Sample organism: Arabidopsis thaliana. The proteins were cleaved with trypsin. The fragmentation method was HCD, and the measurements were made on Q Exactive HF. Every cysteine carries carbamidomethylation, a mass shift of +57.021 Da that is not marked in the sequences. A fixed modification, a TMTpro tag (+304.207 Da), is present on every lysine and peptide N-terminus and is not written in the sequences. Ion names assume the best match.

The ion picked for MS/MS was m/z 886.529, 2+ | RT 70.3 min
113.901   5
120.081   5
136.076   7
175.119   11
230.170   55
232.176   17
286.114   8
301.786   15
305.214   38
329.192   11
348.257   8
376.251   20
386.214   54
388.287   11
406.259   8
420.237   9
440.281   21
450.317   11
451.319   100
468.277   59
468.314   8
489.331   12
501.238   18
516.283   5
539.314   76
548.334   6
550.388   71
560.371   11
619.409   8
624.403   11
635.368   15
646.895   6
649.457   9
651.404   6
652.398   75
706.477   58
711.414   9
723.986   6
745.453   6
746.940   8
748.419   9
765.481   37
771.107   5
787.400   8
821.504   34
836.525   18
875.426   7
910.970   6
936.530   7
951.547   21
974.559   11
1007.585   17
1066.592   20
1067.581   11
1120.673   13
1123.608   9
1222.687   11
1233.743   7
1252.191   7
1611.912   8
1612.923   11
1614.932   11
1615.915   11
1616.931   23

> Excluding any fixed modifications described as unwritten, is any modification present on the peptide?
No.

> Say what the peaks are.
y1 +K 451.32, y2 +V 550.39, y3 +V 649.46, y4 +G 706.48, y5 +D 821.50, y6 +D 936.53, y9 +ILA 1233.74, b1 +Y 468.28, b2 +A 539.31, b3 +I 652.40, b4 +L 765.48, b5 +A 836.53, b6 +D 951.55, b8 +DG 1123.61, a1 440.28, a3 624.40, Y immonium 136.08, intact tag 305.21

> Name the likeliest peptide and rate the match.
{"YAILADDGVVK": 0.99}

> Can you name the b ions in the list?
b1, b2, b3, b4, b5, b6 and b8.

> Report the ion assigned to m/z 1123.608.
m/z 1123.608 = b8; the first 8 residues (YAILADDG), charge 1+.